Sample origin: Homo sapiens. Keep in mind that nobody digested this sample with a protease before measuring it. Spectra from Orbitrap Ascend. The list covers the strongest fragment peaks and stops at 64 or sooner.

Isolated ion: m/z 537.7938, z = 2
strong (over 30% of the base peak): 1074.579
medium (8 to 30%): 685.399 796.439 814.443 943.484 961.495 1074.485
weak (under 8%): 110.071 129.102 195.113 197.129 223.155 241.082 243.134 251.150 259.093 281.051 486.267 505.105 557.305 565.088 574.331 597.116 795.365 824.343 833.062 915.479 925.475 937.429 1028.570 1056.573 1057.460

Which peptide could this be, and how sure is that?
RISEAKEEL
Probability correct: 95%
Close rivals: nothing close

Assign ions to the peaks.
486.267 (b4), 557.305 (b5), 685.399 (b6), 814.443 (b7), 943.484 (b8), 243.134 (y2-H2O), 796.439 (b7-H2O), 925.475 (b8-H2O), 1074.579 (p)

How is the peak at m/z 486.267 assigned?
The ion observed at m/z 486.267 is b4. It represents the first 4 residues (RISE), charge 1+.

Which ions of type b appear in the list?
b4, b5, b6, b7 and b8.